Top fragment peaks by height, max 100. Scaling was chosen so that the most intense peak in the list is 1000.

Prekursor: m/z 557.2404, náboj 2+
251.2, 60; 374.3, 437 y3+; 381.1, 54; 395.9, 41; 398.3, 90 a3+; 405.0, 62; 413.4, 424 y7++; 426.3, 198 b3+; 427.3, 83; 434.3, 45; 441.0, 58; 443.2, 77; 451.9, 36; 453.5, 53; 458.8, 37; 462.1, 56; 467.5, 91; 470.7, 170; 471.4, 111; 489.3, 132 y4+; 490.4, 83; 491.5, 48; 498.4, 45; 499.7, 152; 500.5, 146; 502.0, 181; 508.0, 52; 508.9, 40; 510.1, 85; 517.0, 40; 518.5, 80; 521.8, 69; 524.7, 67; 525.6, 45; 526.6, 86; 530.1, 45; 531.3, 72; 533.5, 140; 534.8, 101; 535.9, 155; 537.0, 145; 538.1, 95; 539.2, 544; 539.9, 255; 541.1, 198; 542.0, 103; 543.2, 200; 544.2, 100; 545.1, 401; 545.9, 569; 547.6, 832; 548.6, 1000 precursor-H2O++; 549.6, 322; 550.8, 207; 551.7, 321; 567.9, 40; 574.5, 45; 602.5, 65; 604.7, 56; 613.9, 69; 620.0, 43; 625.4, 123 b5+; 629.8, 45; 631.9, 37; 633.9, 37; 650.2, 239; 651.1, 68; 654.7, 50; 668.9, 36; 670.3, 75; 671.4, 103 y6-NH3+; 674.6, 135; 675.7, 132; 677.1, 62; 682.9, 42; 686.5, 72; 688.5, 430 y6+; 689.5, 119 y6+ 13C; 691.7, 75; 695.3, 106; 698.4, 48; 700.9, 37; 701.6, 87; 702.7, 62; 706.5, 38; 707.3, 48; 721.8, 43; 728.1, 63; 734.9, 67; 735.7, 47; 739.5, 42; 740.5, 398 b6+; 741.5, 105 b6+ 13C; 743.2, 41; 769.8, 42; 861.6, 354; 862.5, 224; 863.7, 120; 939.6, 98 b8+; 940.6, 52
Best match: [Acetyl]-MDHQADAQR (confidence 99%)
Chemical formula: C43H68N16O17S
Theoretical neutral mass: 1112.4669 Da
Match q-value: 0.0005
Neutral mass: 1112.466 Da
Stretches of unproven order: M1-D2, Q4-A5, A7-Q8

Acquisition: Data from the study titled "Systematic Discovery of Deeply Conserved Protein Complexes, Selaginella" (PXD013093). This sample is of Selaginella moellendorffii origin. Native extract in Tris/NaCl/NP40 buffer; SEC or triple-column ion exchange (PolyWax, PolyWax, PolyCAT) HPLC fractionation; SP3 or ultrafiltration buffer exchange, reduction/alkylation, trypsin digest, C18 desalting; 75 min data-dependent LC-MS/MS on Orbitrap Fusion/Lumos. The sample: run type: fraction series; material: green tissue; extract: native protein extract, size exclusion chromatography; fraction: SEC fraction 23. Peptides were produced with trypsin as the protease. The mass spectrometer used for acquisition was Orbitrap Fusion Lumos. MS2 resolution: low (0.5 m/z tolerance).